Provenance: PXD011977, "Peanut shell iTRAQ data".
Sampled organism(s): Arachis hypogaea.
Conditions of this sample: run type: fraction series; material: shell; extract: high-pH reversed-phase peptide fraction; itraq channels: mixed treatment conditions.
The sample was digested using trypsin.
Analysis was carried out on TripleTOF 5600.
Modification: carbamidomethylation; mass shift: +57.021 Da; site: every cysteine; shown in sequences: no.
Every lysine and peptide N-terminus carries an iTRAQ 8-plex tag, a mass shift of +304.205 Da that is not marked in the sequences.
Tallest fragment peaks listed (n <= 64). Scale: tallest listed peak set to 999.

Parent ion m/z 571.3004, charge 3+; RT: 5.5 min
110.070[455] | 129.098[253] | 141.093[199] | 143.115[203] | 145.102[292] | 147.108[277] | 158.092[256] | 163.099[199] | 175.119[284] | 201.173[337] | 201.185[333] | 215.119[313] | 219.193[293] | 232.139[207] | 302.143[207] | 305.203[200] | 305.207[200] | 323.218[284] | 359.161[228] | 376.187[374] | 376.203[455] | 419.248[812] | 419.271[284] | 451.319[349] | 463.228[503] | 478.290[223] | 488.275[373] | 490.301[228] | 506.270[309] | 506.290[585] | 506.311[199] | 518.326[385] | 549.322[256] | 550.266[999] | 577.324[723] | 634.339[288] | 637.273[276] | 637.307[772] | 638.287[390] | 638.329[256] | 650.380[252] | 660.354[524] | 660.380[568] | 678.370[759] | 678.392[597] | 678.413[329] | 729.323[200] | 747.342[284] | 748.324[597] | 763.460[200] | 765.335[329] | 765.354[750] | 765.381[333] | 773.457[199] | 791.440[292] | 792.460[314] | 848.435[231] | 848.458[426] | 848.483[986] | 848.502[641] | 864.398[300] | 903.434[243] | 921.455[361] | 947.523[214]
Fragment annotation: 175.12: y1; 232.14: y2; 376.19: y4; 463.23: y5; 550.27: y6; 765.35: y8; 921.46: y10; 419.25: b1; 506.29: b2; 577.32: b3; 678.37: b4; 848.48: b6; 158.09: y1-NH3; 302.14: y3-NH3; 359.16: y4-NH3; 747.34: y8-H2O; 748.32: y8-NH3; 903.43: y10-H2O; 638.33: y14-H2O^2; 488.28: b2-H2O; 660.35: b4-H2O; 773.46: b5-H2O; 478.29: a2; 549.32: a3; 650.38: a4
Top hit: NSATLGVQSSSGSGR
Match probability: 0.99
Next best: none close
Modifications: only the fixed ones
Molecular formula: C61[13C]7H118N23[15N]O27
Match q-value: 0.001
Residues the ladder does not order: Q8-S9, G12-S13